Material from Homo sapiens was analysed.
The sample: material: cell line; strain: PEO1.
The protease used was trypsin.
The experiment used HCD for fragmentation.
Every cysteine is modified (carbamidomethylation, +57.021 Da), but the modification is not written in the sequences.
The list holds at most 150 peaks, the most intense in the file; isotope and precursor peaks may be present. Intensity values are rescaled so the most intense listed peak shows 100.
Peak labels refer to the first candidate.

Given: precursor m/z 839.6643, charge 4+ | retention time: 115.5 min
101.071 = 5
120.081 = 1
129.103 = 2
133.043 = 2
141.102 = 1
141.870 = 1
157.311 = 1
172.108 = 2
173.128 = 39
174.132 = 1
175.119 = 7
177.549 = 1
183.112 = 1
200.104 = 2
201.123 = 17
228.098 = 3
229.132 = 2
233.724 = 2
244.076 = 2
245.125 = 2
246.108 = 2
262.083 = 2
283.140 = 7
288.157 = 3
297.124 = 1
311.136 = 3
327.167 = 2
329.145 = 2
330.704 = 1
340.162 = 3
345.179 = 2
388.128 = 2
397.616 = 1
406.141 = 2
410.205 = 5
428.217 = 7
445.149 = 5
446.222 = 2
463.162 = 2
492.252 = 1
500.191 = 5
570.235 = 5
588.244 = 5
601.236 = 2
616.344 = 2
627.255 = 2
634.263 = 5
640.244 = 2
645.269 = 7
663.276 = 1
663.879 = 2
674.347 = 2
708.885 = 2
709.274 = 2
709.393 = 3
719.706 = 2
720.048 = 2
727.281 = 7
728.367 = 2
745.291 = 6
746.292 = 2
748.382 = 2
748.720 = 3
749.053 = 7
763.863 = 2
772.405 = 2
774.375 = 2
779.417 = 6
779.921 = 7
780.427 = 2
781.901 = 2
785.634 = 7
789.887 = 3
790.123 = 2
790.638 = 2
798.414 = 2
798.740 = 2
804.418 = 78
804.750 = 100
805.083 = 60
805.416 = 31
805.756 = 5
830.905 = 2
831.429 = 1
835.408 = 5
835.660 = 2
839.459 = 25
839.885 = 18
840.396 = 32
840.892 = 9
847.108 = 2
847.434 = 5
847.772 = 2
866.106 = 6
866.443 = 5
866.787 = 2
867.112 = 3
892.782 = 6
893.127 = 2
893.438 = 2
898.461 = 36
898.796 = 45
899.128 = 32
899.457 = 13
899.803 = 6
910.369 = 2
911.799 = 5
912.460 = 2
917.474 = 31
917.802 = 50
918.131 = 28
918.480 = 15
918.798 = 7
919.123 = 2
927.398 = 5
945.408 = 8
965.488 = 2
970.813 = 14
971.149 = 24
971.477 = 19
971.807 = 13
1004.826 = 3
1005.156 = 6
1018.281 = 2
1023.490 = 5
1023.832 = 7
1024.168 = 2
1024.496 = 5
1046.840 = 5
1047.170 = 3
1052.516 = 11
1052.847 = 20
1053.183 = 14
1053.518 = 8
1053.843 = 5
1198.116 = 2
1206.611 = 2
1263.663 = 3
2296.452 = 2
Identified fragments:
y(1) +R 175.119
y(6) 616.344
y(14) 2+ 674.347
y(16) 2+ +PI 779.417
y(24) 3+ 748.382
y(26) 3+ +PA 804.418
y(27) 3+ +Q 847.108
y(28) 3+ +G 866.106
y(29) 3+ +P 898.461
y(30) 3+ +G 917.474
y(31) 3+ +C 970.813
y(33) 3+ +GT 1023.490
y(34) 3+ +S 1052.516
b(2) +TV 201.123
b(3) +S 288.157
b(4) +G 345.179
b(5) +T 446.222
b(7) +CG 663.276
b(10) +PGQ 945.408
y(2)-NH3 245.125
b(2)-H2O 183.112
b(4)-H2O 327.167
b(5)-H2O 428.217
b(6)-H2O 588.244
b(7)-H2O 645.269
b(10)-H2O 927.398
a(2) 173.128
parent-NH3 4+ 835.408
int SGT-H2O 228.098
int TC-H2O 244.076
int SGT 246.108
int TC 262.083
int PGQ 283.140
int GPGQ 340.162
int SGTC 406.141
immonium Q 101.071
immonium C(cam) 133.043
a(2) isotope 174.132
y(24) 3+ isotope 748.720
y(16) 2+ isotope 779.921
y(16) 2+ 2nd isotope 780.427
y(26) 3+ isotope 804.750
y(26) 3+ 2nd isotope 805.083
y(26) 3+ 3rd isotope 805.416
parent-NH3 4+ isotope 835.660
y(28) 3+ isotope 866.443
y(29) 3+ isotope 898.796
y(29) 3+ 2nd isotope 899.128
y(29) 3+ 3rd isotope 899.457
y(30) 3+ isotope 917.802
y(30) 3+ 2nd isotope 918.131
y(31) 3+ isotope 971.149
y(31) 3+ 2nd isotope 971.477
y(31) 3+ 3rd isotope 971.807
y(33) 3+ isotope 1023.832
y(33) 3+ 2nd isotope 1024.168
y(33) 3+ 3rd isotope 1024.496
y(34) 3+ isotope 1052.847
y(34) 3+ 2nd isotope 1053.183
y(34) 3+ 3rd isotope 1053.518
Candidate peptides:
1. TVSGTCGPGQPASSSGGPGRPISGSVSSARPLGSSR [0.90]
Modifications: only the fixed ones; Elemental formula: C135H227N47O51S; Calculated monoisotopic mass: 3354.6335 Da; Matched intensity: 73%; Bonds covered: 14 of 35; From protein: Protein SPT2 homolog (SPTY2D1, Q68D10); Species: Homo sapiens; Stretches of unproven order: T1-V2, P11-A12, S13-R20, P21-I22, S23-R30, P31-S35